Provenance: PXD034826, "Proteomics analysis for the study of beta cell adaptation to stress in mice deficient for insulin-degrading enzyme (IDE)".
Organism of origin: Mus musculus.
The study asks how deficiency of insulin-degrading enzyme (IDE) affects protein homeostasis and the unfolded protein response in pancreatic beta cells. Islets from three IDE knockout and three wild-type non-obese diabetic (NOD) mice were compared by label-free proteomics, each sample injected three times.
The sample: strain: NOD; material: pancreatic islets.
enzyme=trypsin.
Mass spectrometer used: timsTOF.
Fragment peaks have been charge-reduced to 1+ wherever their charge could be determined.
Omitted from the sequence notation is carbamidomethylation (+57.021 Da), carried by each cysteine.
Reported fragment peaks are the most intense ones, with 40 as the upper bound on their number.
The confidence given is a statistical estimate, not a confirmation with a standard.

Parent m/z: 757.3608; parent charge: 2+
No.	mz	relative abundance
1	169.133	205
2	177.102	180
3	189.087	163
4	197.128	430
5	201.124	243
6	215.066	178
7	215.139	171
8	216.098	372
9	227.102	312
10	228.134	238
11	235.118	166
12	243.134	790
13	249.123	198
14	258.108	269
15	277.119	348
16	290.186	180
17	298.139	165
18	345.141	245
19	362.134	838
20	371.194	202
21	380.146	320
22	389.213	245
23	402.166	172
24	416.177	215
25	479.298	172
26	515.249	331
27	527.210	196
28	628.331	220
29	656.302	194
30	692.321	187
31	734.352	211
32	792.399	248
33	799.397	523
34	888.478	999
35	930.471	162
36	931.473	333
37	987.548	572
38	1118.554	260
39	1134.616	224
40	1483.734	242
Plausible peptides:
1. STGEAFVQFASQEI [55%]
Peaks accounted for:
mz,ion
189.087,b2
243.134,y2-H2O
371.194,y3-H2O
692.321,b7